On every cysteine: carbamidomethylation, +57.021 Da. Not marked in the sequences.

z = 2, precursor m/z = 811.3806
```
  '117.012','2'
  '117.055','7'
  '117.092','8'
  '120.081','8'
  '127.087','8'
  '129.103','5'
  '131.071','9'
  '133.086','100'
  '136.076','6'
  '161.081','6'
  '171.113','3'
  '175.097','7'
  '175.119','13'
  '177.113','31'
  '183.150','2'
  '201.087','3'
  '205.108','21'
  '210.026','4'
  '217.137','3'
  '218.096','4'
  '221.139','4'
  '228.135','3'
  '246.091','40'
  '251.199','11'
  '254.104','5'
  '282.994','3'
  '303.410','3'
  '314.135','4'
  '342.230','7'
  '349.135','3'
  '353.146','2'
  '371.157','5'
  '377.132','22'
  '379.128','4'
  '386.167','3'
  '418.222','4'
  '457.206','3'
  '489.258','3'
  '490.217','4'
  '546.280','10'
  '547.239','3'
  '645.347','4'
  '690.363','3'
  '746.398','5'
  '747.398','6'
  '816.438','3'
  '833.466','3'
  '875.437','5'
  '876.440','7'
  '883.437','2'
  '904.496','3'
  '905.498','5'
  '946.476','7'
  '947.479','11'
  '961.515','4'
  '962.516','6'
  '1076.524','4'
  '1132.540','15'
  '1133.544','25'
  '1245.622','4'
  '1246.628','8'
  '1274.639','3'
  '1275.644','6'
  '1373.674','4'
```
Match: (+43.01)-AMMLGEAETVGAGWR (0.90)
Mods: carbamylation on the N-terminus | Theoretical neutral mass: 1620.7388 Da | Mass error: +4.8 ppm | Explained intensity: 28% | Source protein: Putative Zn-dependent peptidase, M16 family (NITINOP_1393, A0A0S4KSW6) | Order not fixed by the main ion series: A1-M2, G13-W14
Peak identities:
- y1, 175.119
- a2, 218.096
- int VGA, 228.135
- b2, 246.091
- a3, 349.135
- b3, 377.132
- y3, 418.222
- y4, 489.258
- b4, 490.217
- y5, 546.280
- b5, 547.239
- y6, 645.347
- y7, 746.398
- y8, 875.437
- y9, 946.476
- y11, 1132.540
- y12, 1245.622

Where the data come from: Sample: Candidatus Nitrospira inopinata. Peptides were generated by digestion with trypsin. Acquisition: HCD on Q Exactive HF.